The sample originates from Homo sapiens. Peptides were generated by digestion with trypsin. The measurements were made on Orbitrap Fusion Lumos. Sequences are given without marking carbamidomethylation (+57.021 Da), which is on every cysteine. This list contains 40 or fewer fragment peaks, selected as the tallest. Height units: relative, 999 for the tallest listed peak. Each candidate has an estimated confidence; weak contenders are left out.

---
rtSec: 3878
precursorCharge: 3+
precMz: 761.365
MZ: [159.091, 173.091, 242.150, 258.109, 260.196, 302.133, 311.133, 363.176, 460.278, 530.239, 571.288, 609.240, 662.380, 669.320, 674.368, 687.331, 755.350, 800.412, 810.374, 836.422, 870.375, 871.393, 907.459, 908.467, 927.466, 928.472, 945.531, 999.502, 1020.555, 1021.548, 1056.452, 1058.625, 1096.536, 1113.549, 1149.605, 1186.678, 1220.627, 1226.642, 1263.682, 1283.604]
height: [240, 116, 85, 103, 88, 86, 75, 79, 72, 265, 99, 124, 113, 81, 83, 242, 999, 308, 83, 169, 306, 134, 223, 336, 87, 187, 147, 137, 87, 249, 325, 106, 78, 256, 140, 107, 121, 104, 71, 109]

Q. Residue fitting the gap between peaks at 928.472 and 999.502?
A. The two peaks differ by 71.030; this matches alanine (A), residue mass 71.037.

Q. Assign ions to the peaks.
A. [(530.24, "y4"), (755.35, "y6 +PQ"), (870.38, "y7 +D"), (1056.45, "y8 +W"), (687.33, "b6"), (800.41, "b7 +L"), (928.47, "b8 +Q"), (999.50, "b9 +A"), (1113.55, "b10 +N"), (1226.64, "b11 +I"), (669.32, "b6-18"), (1096.54, "b10-17"), (242.15, "int LQ"), (363.18, "int PQH"), (609.24, "int PQHMD"), (159.09, "immonium W")]

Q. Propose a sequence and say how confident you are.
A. {"KTVNDELQANIWDPQHMDK": "99%"}
Likely also present: KAHQLWLSVEALK (2+, m/z 761.94): y2 260.20, y4 460.28, y9 1058.63, y10 1186.68, b11 1263.68